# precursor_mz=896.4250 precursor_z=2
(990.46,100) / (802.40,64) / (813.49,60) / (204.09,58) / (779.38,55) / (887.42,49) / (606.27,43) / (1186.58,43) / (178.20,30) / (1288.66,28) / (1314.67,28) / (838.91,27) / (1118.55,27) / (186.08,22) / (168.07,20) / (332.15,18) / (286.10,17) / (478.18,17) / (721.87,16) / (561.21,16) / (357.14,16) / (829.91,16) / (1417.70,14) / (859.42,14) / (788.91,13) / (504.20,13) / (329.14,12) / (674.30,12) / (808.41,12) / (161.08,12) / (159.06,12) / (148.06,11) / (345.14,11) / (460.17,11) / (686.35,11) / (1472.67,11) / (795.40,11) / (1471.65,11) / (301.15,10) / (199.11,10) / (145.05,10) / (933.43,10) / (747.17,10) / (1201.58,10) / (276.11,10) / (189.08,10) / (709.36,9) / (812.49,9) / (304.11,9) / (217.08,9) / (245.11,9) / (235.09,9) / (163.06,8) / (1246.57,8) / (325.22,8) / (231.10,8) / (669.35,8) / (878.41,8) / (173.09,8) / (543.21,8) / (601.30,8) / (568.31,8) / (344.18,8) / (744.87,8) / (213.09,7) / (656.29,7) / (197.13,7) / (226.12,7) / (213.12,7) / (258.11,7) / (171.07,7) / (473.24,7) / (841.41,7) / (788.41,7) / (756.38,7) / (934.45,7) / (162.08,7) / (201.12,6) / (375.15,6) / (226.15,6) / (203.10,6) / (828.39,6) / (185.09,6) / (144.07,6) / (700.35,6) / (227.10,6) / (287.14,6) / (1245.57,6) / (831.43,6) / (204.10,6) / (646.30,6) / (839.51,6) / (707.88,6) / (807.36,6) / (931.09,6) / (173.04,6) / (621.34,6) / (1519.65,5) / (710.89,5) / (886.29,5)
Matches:
* DSTAEGLKGMPVKGADTD: 99%
Mods: none
Chemical formula: C73H122N20O30S
Calculated monoisotopic mass: 1790.8356 Da
Intensity explained: 56%
Bonds covered: 16 of 17
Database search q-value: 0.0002
Source protein: Uncharacterized protein (PHYPA_000174, A0A2K1L6Y4)
Protein positions: 63-80
Order not fixed by the main ion series: P11-V12
Fragment annotation:
- 173.09: int TA
- 197.13: int PV
- 217.08: y2-18
- 235.09: y2
- 258.11: int AEG
- 286.10: b3-18
- 304.11: b3
- 325.22: int PVK
- 345.14: int GADT
- 357.14: b4-18
- 375.15: b4
- 460.17: y5-18
- 478.18: y5
- 504.20: b5
- 543.21: b6-18
- 561.21: b6
- 568.31: int PVKGAD
- 606.27: y6
- 646.30: a7
- 656.29: b7-18
- 674.30: b7
- 686.35: b14(2+)
- 700.35: y14-18(2+)
- 709.36: y14(2+)
- 721.87: b15(2+)
- 744.87: y15(2+)
- 779.38: b16(2+)
- 795.40: y16(2+)
- 802.40: b8
- 829.91: b17(2+)
- 831.43: a9
- 838.91: y17(2+)
- 841.41: b9-18
- 859.42: b9
- 887.42: precursor-18(2+)
- 933.43: y9
- 990.46: b10
- 1118.55: y11
- 1186.58: b12
- 1288.66: y13
- 1314.67: b13
- 1417.70: y14

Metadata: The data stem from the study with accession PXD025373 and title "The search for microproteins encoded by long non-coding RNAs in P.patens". Taxon: Physcomitrium patens. Peptides analyzed as is, no protease digest. MS/MS on Q Exactive HF, fragmentation by HCD.